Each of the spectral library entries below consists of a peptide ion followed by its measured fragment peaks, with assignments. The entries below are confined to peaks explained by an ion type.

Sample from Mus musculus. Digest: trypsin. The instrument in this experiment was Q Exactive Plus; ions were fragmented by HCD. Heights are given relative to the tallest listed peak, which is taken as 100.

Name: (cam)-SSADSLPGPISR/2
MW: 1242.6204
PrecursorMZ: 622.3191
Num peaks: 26
86.097 37 imm(L/I)
112.087 3 imm(R-NH3)
117.066 18 a1
131.082 4 int(SA-CO)
141.066 3 int(SA-H2O)
145.060 3 b1
155.080 4 int(PG)
158.093 5 y1-NH3
159.077 7 int(SA)
175.119 16 y1
187.072 11 int(AD)
204.097 6 a2
214.082 23 b2-H2O
232.092 17 b2
365.219 5 int(LPGP)
418.156 8 b4
455.262 4 y4-NH3
487.180 12 b5-H2O
505.185 5 b5
529.309 5 y5
609.333 7 y6-NH3
626.361 100 y6
739.437 7 y7
826.479 23 y8
941.501 18 y9
1012.543 18 y10
Confidence: highly likely

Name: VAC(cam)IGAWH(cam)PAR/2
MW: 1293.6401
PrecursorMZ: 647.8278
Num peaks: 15
110.071 14 imm(H)
133.043 57 imm(C(cam))
141.102 14 int(PA-CO)
143.118 24 a2
169.096 15 int(PA)
171.112 18 b2
175.119 39 y1
232.075 12 int(AC(cam))
331.144 53 b3
343.208 70 y3
537.286 25 y4
562.771 15 y9++
723.368 21 y5
851.428 100 y7
964.502 25 y8
Confidence: highly likely